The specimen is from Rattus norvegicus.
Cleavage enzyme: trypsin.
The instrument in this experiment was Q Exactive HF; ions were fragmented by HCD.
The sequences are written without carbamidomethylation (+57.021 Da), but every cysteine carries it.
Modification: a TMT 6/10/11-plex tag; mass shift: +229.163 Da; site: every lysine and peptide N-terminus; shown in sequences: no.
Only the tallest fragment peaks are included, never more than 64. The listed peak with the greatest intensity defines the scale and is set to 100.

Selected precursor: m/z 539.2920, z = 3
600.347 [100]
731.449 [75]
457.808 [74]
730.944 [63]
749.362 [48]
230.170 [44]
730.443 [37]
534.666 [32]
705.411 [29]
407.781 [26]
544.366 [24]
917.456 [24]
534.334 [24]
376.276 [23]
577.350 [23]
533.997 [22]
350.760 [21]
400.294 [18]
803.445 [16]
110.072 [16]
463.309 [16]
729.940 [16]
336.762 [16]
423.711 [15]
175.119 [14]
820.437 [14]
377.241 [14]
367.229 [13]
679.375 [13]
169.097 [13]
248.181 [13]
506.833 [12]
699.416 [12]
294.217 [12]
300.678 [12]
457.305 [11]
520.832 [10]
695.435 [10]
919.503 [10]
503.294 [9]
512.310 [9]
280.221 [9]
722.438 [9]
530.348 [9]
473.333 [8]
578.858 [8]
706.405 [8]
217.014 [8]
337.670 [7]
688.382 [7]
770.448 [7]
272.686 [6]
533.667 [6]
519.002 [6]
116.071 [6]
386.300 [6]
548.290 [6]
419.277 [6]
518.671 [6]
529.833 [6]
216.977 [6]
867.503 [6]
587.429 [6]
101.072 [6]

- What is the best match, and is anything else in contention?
  SSGSSGGPAVPTVQR 0.99

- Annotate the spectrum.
  y1 175.119, y4 503.294, y5 600.347, y5++ 300.678, y6 699.416, y7 770.448, y8 867.503, b4 548.290, b7 749.362, b9 917.456, imm. Q 101.072, intact tag 230.170

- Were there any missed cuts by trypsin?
  None were missed.

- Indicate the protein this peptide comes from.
  Staphylococcal nuclease domain-containing protein 1 (Snd1, Q66X93), residues 6 to 20.